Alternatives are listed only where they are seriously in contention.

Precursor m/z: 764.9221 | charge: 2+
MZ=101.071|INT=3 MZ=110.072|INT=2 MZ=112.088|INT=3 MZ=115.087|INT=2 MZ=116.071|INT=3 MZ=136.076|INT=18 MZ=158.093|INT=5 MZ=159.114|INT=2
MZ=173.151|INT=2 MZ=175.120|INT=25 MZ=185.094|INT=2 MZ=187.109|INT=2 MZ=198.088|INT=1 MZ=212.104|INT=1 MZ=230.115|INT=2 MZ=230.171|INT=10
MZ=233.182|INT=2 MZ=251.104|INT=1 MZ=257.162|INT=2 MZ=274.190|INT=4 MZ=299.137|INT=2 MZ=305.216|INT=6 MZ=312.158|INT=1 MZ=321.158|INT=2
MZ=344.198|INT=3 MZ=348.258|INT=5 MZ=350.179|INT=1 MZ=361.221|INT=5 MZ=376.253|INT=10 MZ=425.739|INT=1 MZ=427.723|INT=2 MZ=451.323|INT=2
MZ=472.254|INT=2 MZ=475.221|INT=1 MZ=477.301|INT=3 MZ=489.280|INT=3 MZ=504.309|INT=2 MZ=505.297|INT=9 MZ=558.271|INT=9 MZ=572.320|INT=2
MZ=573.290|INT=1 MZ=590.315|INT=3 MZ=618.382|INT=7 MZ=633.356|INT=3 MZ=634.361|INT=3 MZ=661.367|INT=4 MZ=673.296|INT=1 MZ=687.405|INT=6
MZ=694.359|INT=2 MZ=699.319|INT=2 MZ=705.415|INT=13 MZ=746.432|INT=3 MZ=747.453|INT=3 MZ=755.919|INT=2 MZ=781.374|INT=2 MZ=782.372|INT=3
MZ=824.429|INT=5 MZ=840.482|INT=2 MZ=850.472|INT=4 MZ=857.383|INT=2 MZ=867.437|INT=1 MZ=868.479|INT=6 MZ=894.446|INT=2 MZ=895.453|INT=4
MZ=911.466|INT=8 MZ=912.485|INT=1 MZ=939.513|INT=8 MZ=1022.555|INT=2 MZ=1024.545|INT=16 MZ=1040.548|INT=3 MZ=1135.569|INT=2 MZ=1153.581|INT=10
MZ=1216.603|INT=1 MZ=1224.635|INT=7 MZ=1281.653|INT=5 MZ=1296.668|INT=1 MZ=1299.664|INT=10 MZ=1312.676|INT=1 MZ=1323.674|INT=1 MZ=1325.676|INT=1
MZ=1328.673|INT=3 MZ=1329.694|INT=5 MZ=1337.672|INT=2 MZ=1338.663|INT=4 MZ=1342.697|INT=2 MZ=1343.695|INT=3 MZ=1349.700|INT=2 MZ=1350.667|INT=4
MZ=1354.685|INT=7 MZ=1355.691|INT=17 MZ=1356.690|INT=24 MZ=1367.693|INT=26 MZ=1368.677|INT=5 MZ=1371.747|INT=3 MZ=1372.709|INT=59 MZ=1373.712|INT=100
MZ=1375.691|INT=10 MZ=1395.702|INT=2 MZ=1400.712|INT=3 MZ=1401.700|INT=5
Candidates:
1. (tmtpro)-AELSYATQSVR (0.99)
PTMs: a TMTpro tag on the N-terminus
Elemental formula: C60[13C]7H110N16[15N]2O22
Cleavages seen: 10 of 10
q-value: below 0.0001
Protein: Myosin phosphatase Rho-interacting protein (Mprip, Q5SWZ5)
Organism: Mus musculus
Neutral mass: 1527.830 Da
Order taken from the database: none
Ion assignments:
175.120	y(1)
136.076	immonium Y
1024.545	y(9)
705.415	b(4)
1153.581	y(10)
376.253	b(1)
505.297	b(2)
939.513	b(6)
911.466	y(8)
618.382	b(3)
305.216	intact tag
687.405	b(4)-H2O
868.479	b(5)
158.093	y(1)-NH3
361.221	y(3)
348.258	a(1)
824.429	y(7)
850.472	b(5)-H2O
661.367	y(6)
274.190	y(2)
344.198	y(3)-NH3
489.280	y(4)
112.088	immonium R-NH3
101.071	immonium Q
477.301	a(2)
257.162	y(2)-NH3
472.254	y(4)-NH3
840.482	a(5)
894.446	y(8)-NH3
755.919	prec-H2O^2+
1135.569	y(10)-H2O
1022.555	b(7)-H2O
572.320	y(5)-H2O

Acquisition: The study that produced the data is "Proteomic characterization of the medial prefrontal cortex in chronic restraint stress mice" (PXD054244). Organism: Mus musculus. Sample details: material: medial prefrontal cortex. The proteins underwent trypsin digestion. These spectra were measured on Orbitrap Fusion Lumos.